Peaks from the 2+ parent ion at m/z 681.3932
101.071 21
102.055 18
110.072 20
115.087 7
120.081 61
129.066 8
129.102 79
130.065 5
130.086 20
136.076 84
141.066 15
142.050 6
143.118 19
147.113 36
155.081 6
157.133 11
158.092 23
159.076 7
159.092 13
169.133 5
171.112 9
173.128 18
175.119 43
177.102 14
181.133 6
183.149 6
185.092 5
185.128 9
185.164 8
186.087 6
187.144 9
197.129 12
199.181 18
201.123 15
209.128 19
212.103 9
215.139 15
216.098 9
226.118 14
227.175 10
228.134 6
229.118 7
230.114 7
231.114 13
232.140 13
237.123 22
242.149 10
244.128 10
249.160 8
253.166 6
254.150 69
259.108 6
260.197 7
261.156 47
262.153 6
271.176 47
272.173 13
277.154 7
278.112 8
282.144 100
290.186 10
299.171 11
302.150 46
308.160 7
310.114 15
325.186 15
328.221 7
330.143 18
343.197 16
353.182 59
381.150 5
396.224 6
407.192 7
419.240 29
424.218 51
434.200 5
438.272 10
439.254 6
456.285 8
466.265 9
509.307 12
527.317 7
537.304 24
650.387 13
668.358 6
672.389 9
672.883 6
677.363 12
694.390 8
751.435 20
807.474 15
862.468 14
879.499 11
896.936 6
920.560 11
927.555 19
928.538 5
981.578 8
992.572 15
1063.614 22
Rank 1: (cam)-QLALQTLIYNK
Est. probability: 80%
What each peak is: 101.071 (imm Q) | 129.102 (y1-H2O) | 130.086 (y1-NH3) | 136.076 (imm Y) | 147.113 (y1) | 158.092 (a1) | 186.087 (b1) | 244.128 (y2-NH3) | 261.156 (y2) | 271.176 (a2) | 282.144 (b2-NH3) | 299.171 (b2) | 325.186 (internal LQT-H2O) | 328.221 (internal TLI) | 343.197 (internal LQT) | 353.182 (b3-NH3) | 407.192 (y3-NH3) | 424.218 (y3) | 456.285 (internal LQTL) | 466.265 (b4-NH3) | 537.304 (y4) | 650.387 (y5) | 672.389 (p-H2O(2+)) | 672.883 (p-NH3(2+)) | 694.390 (b6-H2O) | 751.435 (y6) | 807.474 (b7-H2O) | 862.468 (y7-NH3) | 879.499 (y7) | 920.560 (b8-H2O) | 992.572 (y8) | 1063.614 (y9)

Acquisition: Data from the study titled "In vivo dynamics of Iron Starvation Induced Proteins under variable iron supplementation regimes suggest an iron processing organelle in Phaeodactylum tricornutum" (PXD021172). The biological material was derived from Phaeodactylum tricornutum. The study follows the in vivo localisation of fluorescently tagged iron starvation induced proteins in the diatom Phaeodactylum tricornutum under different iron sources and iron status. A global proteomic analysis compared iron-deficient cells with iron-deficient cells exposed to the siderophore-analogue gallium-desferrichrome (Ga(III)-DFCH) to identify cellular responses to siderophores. Recorded for this sample: material: cells. For digestion, trypsin was used. Instrument of acquisition: Q Exactive Plus.